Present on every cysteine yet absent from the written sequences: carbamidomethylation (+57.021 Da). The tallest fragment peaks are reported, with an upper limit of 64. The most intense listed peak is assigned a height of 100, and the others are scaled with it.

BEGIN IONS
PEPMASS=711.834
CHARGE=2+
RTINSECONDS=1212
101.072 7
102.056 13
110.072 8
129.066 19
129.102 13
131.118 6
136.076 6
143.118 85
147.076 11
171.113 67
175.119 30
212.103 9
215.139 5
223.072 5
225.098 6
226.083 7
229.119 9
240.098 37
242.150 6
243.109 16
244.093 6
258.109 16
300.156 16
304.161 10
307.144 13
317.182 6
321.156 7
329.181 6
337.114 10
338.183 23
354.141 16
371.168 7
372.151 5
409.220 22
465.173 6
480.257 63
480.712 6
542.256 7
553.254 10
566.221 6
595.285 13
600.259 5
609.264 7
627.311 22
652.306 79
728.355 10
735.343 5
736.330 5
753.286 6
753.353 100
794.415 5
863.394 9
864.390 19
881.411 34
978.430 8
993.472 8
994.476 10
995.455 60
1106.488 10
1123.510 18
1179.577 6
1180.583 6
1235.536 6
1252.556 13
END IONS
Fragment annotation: 175.12 = y1+, 338.18 = y2+, 409.22 = y3+, 480.26 = y4+, 595.29 = y5+, 652.31 = y6+, 753.35 = y7+, 881.41 = y8+, 995.46 = y9+, 1123.51 = y10+, 1252.56 = y11+, 171.11 = b2+, 300.16 = b3+, 542.26 = b5+, 321.16 = y2-NH3+, 735.34 = y7-H2O+, 736.33 = y7-NH3+, 863.39 = y8-H2O+, 864.39 = y8-NH3+, 978.43 = y9-NH3+, 1106.49 = y10-NH3+, 553.25 = y10-H2O++, 1235.54 = y11-NH3+, 143.12 = a2+, 229.12 = int. VE, 240.10 = int. EQ-H2O, 243.11 = int. QN, 244.09 = int. GDA, 258.11 = int. EQ, 354.14 = int. EQN-H2O, 371.17 = int. QNQ, 372.15 = int. EQN, 101.07 = imm Q, 102.06 = imm E, 136.08 = imm Y
What it could be:
* AVEQNQTGDAAYR, probability 99%
Mods: none | Elemental formula: C58H91N19O23 | Share of listed intensity explained: 78% | Bonds covered: 11 of 12 | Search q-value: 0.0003 | Order not fixed by the main ion series: A1-V2

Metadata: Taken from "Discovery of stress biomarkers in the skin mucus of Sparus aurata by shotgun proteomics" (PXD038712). Source species: Sparus aurata. Enzyme used for proteolysis: trypsin. The mass spectrometer used for acquisition was Q Exactive.